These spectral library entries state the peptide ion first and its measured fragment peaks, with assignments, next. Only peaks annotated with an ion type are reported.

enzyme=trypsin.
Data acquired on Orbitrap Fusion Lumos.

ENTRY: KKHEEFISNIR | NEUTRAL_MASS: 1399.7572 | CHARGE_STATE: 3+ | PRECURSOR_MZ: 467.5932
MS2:
489.278 -> 999 (y4)
385.217 -> 586 (y3-NH3)
602.361 -> 397 (y5)
175.119 -> 225 (y1)
129.101 -> 212 (b2++)
749.429 -> 203 (y6)
799.411 -> 179 (b6)
288.202 -> 98 (y2)
402.246 -> 87 (y3)
Confidence: confident, 99%